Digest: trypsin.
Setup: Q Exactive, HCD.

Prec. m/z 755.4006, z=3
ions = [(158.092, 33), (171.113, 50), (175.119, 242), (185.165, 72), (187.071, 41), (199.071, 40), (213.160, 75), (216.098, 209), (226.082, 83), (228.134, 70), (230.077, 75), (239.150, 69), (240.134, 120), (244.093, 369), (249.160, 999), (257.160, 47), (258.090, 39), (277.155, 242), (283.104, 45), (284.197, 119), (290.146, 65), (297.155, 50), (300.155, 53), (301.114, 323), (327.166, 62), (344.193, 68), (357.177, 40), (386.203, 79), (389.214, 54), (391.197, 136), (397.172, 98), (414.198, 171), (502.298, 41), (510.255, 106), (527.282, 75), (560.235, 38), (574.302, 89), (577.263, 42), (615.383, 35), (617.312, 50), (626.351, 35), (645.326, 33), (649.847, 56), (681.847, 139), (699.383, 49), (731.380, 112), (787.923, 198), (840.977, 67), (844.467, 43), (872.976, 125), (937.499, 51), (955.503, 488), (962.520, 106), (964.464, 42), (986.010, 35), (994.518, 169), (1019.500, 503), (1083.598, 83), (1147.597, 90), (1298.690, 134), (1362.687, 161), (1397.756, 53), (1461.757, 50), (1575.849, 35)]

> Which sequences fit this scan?
YINEGILVSQKPC[+57.0215]M[+15.9949]LLVDR
Assignment confidence: 0.99

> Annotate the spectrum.
158.09 = y1-NH3; 171.11 = int GI; 175.12 = y1; 185.17 = int LV-CO; 187.07 = int EG; 213.16 = int LV; 216.10 = int SQ; 226.08 = int NE-H2O; 228.13 = int IN; 244.09 = int NE; 249.16 = a2; 257.16 = int QK; 258.09 = int PC[+57.0215]; 277.16 = b2; 283.10 = int NEG-H2O; 284.20 = int GIL; 290.15 = y2; 300.16 = int EGI; 301.11 = int NEG; 344.19 = int SQK; 357.18 = int INE; 389.21 = y3; 391.20 = b3; 414.20 = int INEG; 502.30 = y4; 510.26 = y8²⁺; 560.24 = b5-NH3; 574.30 = y9²⁺; 577.26 = b5; 615.38 = y5; 649.85 = y11-CH4SO²⁺; 681.85 = y11²⁺; 699.38 = y12-CH4SO²⁺; 731.38 = y12²⁺; 787.92 = y13²⁺; 840.98 = y15-CH4SO²⁺; 844.47 = y14²⁺; 872.98 = y15²⁺; 937.50 = y16²⁺; 955.50 = y8-CH4SO; 962.52 = y17-CH4SO²⁺; 986.01 = y17-NH3²⁺; 994.52 = y17²⁺; 1019.50 = y8; 1083.60 = y9-CH4SO; 1147.60 = y9; 1298.69 = y11-CH4SO; 1362.69 = y11; 1397.76 = y12-CH4SO; 1461.76 = y12

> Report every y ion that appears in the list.
y1, y2, y3, y4, y5, y8, y9, y11, y12, y13, y14, y15, y16 and y17.

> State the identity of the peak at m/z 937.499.
m/z 937.499 is assigned as y16²⁺, that is, the last 16 residues (EGILVSQKPCMLLVDR), charge 2+.